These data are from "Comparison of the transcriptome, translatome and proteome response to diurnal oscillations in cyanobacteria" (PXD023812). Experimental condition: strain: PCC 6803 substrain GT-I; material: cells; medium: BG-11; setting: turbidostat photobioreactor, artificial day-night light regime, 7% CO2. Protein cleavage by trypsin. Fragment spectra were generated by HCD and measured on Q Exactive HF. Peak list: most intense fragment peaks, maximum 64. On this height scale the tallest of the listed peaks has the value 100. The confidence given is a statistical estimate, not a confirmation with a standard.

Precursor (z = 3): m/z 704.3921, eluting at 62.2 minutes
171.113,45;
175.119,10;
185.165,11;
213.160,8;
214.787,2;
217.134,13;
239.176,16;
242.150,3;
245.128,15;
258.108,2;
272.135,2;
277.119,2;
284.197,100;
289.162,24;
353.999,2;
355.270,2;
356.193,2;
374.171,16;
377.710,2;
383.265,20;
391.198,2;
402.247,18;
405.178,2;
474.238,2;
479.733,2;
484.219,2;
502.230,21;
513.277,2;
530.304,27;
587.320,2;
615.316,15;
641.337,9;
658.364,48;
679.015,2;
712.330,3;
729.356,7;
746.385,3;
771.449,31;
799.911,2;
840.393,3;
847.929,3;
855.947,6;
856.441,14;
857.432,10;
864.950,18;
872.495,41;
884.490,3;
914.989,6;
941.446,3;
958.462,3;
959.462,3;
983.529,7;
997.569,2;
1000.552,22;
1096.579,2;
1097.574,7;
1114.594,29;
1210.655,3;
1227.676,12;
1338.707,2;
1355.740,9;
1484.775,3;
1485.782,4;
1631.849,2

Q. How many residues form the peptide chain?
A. Number of residues: 18.

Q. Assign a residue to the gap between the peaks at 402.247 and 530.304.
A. A gap of 128.057 fits glutamine (Q), residue mass 128.059.

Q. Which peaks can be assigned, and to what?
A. 175.119 [y_1 +R], 289.162 [y_2 +N], 402.247 [y_3 +I], 530.304 [y_4 +Q], 658.364 [y_5 +Q], 771.449 [y_6 +L], 872.495 [y_7 +T], 1000.552 [y_8 +Q], 1114.594 [y_9 +N], 1227.676 [y_10 +L], 1355.740 [y_11 +Q], 1484.775 [y_12 +E], 1631.849 [y_13 +F], 864.950 [y_14^2+ +P], 171.113 [b_2 +AV], 284.197 [b_3 +I], 383.265 [b_4 +V], 884.490 [b_8], 997.569 [b_9 +L], 272.135 [y_2-17], 513.277 [y_4-17], 641.337 [y_5-17], 377.710 [y_6-17^2+], 983.529 [y_8-17], 1096.579 [y_9-18], 1097.574 [y_9-17], 1210.655 [y_10-17], 1338.707 [y_11-17], 855.947 [y_14-18^2+], 856.441 [y_14-17^2+], 355.270 [a_4], 185.165 [int VI-28], 213.160 [int VI], 217.134 [int PF-28], 242.150 [int QL], 245.128 [int PF], 258.108 [int EQ], 277.119 [int FE], 356.193 [int QLN], 374.171 [int PFE], 405.178 [int FEQ], 502.230 [int PFEQ], 615.316 [int PFEQL], 729.356 [int PFEQLN], 1485.782 [y_12 isotope]

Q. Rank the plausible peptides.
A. AVIVPFEQLNQTLQQINR (99%)

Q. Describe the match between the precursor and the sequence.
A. The error is +0.5 ppm, given a calculated m/z of 704.3918.